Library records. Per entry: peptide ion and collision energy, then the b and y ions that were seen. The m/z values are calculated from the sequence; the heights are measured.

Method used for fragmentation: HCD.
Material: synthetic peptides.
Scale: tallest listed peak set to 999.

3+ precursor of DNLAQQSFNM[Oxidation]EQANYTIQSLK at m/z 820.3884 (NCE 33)
147.113 358 y(1)
230.077 999 b(2)
260.197 82 y(2)
343.161 457 b(3)
347.229 221 y(3)
414.198 191 b(4)
475.287 186 y(4)
542.257 74 b(5)
588.372 187 y(5)
670.315 76 b(6)
689.419 281 y(6)
852.483 282 y(7)
966.525 303 y(8)
1037.563 437 y(9)
1165.621 130 y(10)
1294.664 103 y(11)

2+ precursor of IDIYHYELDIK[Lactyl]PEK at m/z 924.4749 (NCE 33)
147.113 311 y(1)
229.118 187 b(2)
276.155 116 y(2)
342.202 149 b(3)
373.208 999 y(3)
573.324 218 y(4)
642.325 187 b(5)
672.346 125 y(10)^2
686.408 110 y(5)
753.877 40 y(11)^2
801.435 56 y(6)
805.388 157 b(6)
810.419 41 y(12)^2
914.519 55 y(7)
934.430 237 b(7)
1043.562 138 y(8)
1047.515 146 b(8)
1162.542 391 b(9)
1206.625 251 y(9)
1275.626 186 b(10)
1343.684 128 y(10)
1475.742 104 b(11)

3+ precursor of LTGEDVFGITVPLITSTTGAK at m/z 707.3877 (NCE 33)
147.113 33 y(1)
215.139 110 b(2)
218.150 20 y(2)
272.160 24 b(3)
275.171 42 y(3)
376.219 65 y(4)
389.719 5 y(8)^2
477.267 63 y(5)
494.787 281 y(10)^2
516.230 48 b(5)
544.322 6 y(11)^2
564.299 162 y(6)
615.298 106 b(6)
665.346 386 y(7)
762.367 67 b(7)
778.430 442 y(8)
819.388 151 b(8)
891.515 181 y(9)
932.472 50 b(9)
988.567 999 y(10)
1033.520 28 b(10)
1087.636 38 y(11)
1132.589 11 b(11)
1188.683 40 y(12)
1358.789 14 y(14)
1505.857 6 y(15)

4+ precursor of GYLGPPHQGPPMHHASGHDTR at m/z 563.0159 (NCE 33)
175.119 58 y(1)
221.092 403 b(2)
276.167 999 y(2)
334.176 61 b(3)
372.175 25 y(7)^2
391.194 28 y(3)
391.198 28 b(4)
440.705 322 y(8)^2
509.234 107 y(9)^2
555.587 102 y(15)^3
555.597 102 b(16)^3
585.274 62 y(5)
587.938 59 y(16)^3
620.289 282 y(17)^3
620.290 282 b(18)^3
623.281 78 y(11)^2
639.296 295 y(18)^3
671.807 117 y(12)^2
672.306 334 y(6)
676.990 98 y(19)^3
700.318 228 y(13)^2
743.343 407 y(7)
764.347 48 y(14)^2
832.877 154 y(15)^2
880.402 195 y(8)
881.403 440 y(16)^2
1017.461 37 y(9)
1342.607 37 y(12)

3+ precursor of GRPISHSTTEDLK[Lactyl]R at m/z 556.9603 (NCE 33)
175.119 507 y(1)
214.130 244 b(2)
311.183 360 b(3)
324.682 745 b(6)^2
368.198 642 b(7)^2
375.235 83 y(2)
418.722 81 b(8)^2
424.267 139 b(4)
469.246 54 b(9)^2
488.319 559 y(3)
511.299 745 b(5)
591.281 172 b(11)^2
603.346 451 y(4)
648.358 480 b(6)
728.376 112 y(12)^2
732.389 660 y(5)
735.390 81 b(7)
833.436 999 y(6)
836.437 31 b(8)
934.484 780 y(7)
1021.516 738 y(8)

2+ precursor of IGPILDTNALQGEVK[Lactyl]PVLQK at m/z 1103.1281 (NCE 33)
147.113 150 y(1)
171.113 20 b(2)
268.166 271 b(3)
275.171 94 y(2)
381.250 173 b(4)
388.255 248 y(3)
487.324 27 y(4)
494.334 53 b(5)
584.377 999 y(5)
609.361 46 b(6)
784.493 280 y(6)
883.561 91 y(7)
895.488 105 b(9)
1008.572 42 b(10)
1012.604 34 y(8)
1018.075 20 y(18)^2
1069.625 310 y(9)
1136.631 23 b(11)
1197.684 138 y(10)
1310.768 138 y(11)
1322.695 28 b(13)
1381.805 71 y(12)
1421.763 29 b(14)
1495.848 62 y(13)
1596.896 71 y(14)
1711.922 79 y(15)
1825.007 53 y(16)

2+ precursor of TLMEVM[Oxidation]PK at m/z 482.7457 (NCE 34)
147.113 315 y(1)
215.139 98 b(2)
244.166 77 y(2)
391.201 999 y(3)
490.269 148 y(4)

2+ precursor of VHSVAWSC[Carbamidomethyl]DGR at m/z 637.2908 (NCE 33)
175.119 43 y(1)
232.140 229 y(2)
237.135 697 b(2)
324.167 194 b(3)
347.167 14 y(3)
423.235 21 b(4)
494.272 43 b(5)
507.198 24 y(4)
587.757 153 y(10)^2
594.230 89 y(5)
780.309 199 y(6)
851.346 351 y(7)
950.415 296 y(8)
1037.447 999 y(9)
1174.506 13 y(10)

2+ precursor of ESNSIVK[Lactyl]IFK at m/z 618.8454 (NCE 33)
147.113 169 y(1)
217.082 56 b(2)
294.181 369 y(2)
331.125 23 b(3)
353.729 13 y(5)^2
407.265 277 y(3)
410.271 6 y(6)^2
418.157 40 b(4)
531.241 6 b(5)
607.381 504 y(4)
630.309 5 b(6)
706.450 999 y(5)
819.534 321 y(6)
906.566 278 y(7)
943.509 4 b(8)
1020.609 138 y(8)
1107.641 23 y(9)